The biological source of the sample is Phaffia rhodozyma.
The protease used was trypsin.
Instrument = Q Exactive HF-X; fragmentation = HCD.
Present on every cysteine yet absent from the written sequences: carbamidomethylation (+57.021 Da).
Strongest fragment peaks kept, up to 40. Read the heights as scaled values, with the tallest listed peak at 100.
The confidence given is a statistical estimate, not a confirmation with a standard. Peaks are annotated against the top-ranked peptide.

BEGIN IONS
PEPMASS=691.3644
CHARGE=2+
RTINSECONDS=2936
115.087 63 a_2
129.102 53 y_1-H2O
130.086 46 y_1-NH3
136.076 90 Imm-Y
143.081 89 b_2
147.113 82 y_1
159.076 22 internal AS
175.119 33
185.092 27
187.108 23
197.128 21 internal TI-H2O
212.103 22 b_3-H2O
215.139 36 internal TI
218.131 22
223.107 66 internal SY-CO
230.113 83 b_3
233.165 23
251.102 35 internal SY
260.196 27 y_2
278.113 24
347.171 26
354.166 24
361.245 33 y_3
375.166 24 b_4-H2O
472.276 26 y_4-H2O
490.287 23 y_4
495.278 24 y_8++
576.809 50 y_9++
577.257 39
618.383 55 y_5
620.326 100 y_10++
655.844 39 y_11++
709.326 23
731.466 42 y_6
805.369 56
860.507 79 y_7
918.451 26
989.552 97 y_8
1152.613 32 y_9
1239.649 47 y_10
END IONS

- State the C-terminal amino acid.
  Lysine, symbol K.

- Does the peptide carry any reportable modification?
  No modification to report.

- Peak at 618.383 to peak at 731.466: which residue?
  For a gap of 113.083, the match is leucine or isoleucine (L/I), with residue mass 113.084.

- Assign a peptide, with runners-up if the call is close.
  AASYEEIKETIK
Chance of being right: 0.99
Alternative assignments: none

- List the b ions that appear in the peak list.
  b2 and b3.

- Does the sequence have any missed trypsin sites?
  It contains 1, located after K8.

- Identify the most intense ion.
  The annotation at m/z 620.326 is y_10++, which stands for the last 10 residues (SYEEIKETIK), charge 2+.